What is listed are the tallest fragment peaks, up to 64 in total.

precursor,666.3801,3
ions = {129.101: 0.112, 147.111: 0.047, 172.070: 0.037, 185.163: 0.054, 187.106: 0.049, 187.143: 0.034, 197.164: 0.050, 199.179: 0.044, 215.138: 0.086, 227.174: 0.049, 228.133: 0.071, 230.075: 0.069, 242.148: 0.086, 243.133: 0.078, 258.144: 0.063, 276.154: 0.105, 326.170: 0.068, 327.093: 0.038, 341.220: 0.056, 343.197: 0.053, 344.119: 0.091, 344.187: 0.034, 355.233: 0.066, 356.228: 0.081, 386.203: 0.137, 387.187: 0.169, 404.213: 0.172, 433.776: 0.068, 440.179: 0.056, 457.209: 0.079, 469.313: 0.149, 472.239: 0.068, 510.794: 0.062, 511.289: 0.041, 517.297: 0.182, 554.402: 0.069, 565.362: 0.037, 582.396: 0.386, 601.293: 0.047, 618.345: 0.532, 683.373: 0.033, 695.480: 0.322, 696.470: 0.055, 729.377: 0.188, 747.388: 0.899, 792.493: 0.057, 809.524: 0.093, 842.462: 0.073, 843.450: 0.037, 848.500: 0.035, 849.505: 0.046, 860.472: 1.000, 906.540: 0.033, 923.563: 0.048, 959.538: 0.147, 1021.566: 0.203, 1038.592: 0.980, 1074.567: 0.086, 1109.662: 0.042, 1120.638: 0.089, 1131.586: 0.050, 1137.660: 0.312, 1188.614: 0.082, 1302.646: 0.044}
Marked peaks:
ion	m/z
y1 +K	147.111
y2 +E	276.154
y3 +Q	404.213
y4 +L	517.297
y5 +T	618.345
y6 +E	747.388
y7 +L	860.472
y8 +V	959.538
y9 +D	1074.567
y10 +G	1131.586
y11 +G	1188.614
y12 +N	1302.646
b3 +KVQ	356.228
b4 +L	469.313
b5 +L	582.396
b6 +L	695.480
b7 +N	809.524
b8(2+) +G	433.776
b9 +G	923.563
b10 +D	1038.592
b11 +V	1137.660
y1-H2O	129.101
y2-H2O	258.144
y3-H2O	386.203
y3-NH3	387.187
y6-H2O	729.377
y7-H2O	842.462
y7-NH3	843.450
b7-NH3	792.493
b9-NH3	906.540
b10-NH3	1021.566
b10-H2O(2+)	510.794
b10-NH3(2+)	511.289
b11-NH3	1120.638
a5	554.402
a11	1109.662
internal NG	172.070
internal TL-CO	187.143
internal LL-CO	199.179
internal TL	215.138
internal LL	227.174
internal VQ	228.133
internal GGD	230.075
internal QL	242.148
internal LE	243.133
internal VQL	341.220
internal TLQ	343.197
internal NGGD	344.119
internal QLL	355.233
internal ETLQ	472.239
Best match: KVQLLLNGGDVLETLQEK
Estimated probability: 99%
PTMs: none; Formula: C88H153N23O29; Precursor error: -1.0 ppm; Bonds covered: 15 of 17; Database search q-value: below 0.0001; Taxon: Mus musculus; Measured neutral mass: 1996.118 Da

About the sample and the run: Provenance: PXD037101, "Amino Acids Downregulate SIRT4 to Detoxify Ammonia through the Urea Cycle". The sample is from Mus musculus. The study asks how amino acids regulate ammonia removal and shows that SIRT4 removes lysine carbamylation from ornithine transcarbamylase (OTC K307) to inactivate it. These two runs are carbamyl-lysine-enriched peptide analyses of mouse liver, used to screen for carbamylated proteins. Recorded for this sample: material: liver; extract: carbamyl-lysine peptide immunoenrichment. Digestion was done with trypsin. The spectra come from Orbitrap Fusion Lumos, and fragmentation was by HCD.